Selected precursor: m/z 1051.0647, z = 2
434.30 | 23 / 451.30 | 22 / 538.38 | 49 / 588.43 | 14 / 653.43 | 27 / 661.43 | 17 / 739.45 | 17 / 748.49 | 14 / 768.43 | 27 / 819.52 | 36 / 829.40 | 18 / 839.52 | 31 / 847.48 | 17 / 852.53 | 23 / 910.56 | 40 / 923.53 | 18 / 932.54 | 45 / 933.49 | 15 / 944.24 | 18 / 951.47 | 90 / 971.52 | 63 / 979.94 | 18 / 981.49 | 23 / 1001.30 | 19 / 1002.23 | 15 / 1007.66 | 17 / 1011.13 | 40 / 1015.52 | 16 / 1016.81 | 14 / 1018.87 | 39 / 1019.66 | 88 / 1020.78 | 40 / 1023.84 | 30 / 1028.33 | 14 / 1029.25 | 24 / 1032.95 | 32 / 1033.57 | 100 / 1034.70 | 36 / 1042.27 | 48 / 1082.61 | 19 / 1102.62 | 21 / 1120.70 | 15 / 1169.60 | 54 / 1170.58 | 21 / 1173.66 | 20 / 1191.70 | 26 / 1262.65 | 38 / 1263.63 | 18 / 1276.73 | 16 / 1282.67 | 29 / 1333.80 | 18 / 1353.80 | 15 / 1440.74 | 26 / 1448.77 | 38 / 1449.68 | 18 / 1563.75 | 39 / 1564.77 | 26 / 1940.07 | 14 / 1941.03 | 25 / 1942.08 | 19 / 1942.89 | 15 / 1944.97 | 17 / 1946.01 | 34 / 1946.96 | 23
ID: [TMTpro]-EVQSALSTAAADDSK[TMTpro]
Chance of being right: 0.99
Mods: a TMTpro tag on the N-terminus and a TMTpro tag on K15
Chemical formula: C76[13C]14H151N19[15N]4O33
Mass error: -2.2 ppm
Intensity explained: 54%
Bonds covered: 13 of 14
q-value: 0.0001
From protein: Chromodomain Y-like protein (CDYL, Q9Y232)
Position in protein: 374-388
Residues whose order the peaks leave open: V2-Q3
Ions assigned:
y1: 451.30
y2: 538.38
y3: 653.43
y4: 768.43
y5: 839.52
y6: 910.56
y7: 981.49
y8: 1082.61
y9: 1169.60
y10: 1282.67
y11: 1353.80
y12: 1440.74
b1: 434.30
b3: 661.43
b4: 748.49
b5: 819.52
b6: 932.54
b7: 1019.66
b8: 1120.70
b9: 1191.70
b10: 1262.65
b11: 1333.80
b12: 1448.77
b13: 1563.75
b8-H2O: 1102.62
b9-H2O: 1173.66
precursor-H2O 2+: 1042.27
b6 isotope: 933.49
b7 isotope: 1020.78
y9 isotope: 1170.58
b10 isotope: 1263.63
b12 isotope: 1449.68
b13 isotope: 1564.77

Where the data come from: Sample organism: Homo sapiens. Sample details: strain: HEK293T; material: cultured cells; extract: AHA-labelled newly synthesized proteins, streptavidin enrichment. Peptides were generated by digestion with trypsin. Fragmentation was carried out by CID, with Orbitrap Fusion Lumos as the instrument. Expect fragment mass errors of up to 0.5 m/z.